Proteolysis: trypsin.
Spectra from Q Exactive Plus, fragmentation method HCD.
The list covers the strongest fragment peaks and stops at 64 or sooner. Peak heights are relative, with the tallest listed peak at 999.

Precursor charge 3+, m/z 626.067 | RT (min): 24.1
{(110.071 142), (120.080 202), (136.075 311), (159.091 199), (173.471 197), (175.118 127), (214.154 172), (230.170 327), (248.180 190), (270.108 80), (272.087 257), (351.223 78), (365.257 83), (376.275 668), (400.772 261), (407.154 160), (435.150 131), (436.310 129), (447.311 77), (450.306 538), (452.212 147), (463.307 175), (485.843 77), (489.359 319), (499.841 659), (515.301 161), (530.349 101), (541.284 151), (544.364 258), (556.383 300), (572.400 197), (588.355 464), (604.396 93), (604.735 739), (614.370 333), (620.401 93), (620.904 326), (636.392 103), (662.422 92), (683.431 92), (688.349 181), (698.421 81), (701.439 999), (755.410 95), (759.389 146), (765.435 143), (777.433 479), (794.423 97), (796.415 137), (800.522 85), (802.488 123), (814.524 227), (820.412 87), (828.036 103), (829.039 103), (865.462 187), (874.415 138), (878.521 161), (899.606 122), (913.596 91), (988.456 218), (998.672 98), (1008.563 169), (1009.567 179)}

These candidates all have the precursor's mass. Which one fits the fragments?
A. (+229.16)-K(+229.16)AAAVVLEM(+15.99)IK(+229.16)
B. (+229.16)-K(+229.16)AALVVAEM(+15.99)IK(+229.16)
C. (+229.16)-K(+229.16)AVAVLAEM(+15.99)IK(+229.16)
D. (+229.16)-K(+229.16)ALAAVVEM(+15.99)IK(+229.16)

A fits best.

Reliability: high, 99%
Explained peaks: 701.439 y4-CH4SO | 604.735 precursor-CH4SO+++ | 376.275 y1 | 499.841 b6++ | 450.306 b5++ | 230.170 tag ion | 620.904 b8++ | 489.359 y2 | 556.383 b7++ | 400.772 b4++ | 814.524 y5-CH4SO | 572.400 y3-CH4SO | 878.521 y5 | 765.435 y4 | 899.606 b5 | 636.392 y3 | 998.672 b6 | 913.596 y6-CH4SO | 365.257 b3++
Probably co-isolated: (+229.16)-LGDVYINDAFGTAHR [z=3] - 175.118 y1 | 515.301 b3 | 541.284 y5 | 614.370 b4 | 688.349 y6 | 759.389 y7 | 777.433 b5 | 874.415 y8 | 988.456 y9